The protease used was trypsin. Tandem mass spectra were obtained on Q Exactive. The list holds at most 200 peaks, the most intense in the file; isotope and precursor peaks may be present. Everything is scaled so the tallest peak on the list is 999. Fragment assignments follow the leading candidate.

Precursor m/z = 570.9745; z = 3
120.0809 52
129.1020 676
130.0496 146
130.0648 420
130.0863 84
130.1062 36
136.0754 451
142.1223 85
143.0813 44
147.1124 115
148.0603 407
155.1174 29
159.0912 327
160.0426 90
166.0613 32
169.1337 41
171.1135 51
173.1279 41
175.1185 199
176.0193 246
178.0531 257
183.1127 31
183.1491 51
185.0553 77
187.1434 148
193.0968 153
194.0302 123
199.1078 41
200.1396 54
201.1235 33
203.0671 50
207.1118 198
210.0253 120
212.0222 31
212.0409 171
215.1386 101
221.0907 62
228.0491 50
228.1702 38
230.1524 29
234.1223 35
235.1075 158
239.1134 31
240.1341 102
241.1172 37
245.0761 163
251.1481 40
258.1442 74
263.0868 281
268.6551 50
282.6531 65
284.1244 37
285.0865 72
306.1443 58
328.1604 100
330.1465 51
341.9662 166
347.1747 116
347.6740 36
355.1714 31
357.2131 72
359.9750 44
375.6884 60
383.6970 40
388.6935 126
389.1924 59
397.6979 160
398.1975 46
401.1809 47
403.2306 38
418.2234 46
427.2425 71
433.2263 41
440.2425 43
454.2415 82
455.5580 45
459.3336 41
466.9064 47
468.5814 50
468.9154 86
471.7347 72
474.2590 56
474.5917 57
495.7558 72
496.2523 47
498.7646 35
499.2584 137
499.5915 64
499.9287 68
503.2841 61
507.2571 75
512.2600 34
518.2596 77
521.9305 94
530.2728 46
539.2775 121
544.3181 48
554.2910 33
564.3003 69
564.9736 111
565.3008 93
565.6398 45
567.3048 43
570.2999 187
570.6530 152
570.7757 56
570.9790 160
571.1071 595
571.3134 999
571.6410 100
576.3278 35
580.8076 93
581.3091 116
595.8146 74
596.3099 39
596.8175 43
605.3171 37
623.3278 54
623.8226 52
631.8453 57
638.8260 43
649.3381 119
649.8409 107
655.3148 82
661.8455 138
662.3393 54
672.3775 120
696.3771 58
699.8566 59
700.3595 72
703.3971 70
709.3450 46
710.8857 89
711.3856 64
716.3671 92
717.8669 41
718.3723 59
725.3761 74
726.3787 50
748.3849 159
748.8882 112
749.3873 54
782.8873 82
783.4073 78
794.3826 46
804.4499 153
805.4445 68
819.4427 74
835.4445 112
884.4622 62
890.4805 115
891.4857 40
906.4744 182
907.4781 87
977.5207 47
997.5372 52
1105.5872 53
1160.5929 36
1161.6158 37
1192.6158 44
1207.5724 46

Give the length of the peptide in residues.
Residues: 15.

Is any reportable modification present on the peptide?
Nope.

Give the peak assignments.
y1-H2O at 129.1020, y1-NH3 at 130.0863, b2 at 143.0813, y1 at 147.1124, y2-H2O at 258.1442, b5++ at 282.6531, b6++ at 347.1747, b6++ 13C at 347.6740, b7-H2O++ at 388.6935, b7-H2O++ 13C at 389.1924, b7++ at 397.6979, b7++ 13C at 398.1975, b4 at 427.2425, b8++ at 454.2415, b9-H2O++ at 495.7558, y4 at 503.2841, b10-H2O++ at 539.2775, b5 at 564.3003, parent-H2O+++ at 564.9736, parent-NH3+++ at 565.3008, parent-NH3+++ 13C at 565.6398, parent+++ at 570.9790, b11-H2O++ at 595.8146, b12++ at 661.8455, y6 at 703.3971, b7 at 794.3826, y7 at 804.4499

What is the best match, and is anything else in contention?
AAQRHETLTSLNLEK
Assignment confidence: 99%

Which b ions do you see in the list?
b2, b4, b5, b6, b7, b8 and b12.

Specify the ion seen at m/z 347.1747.
mz=347.1747; ion=b6++; description=the first 6 residues (AAQRHE), charge 2+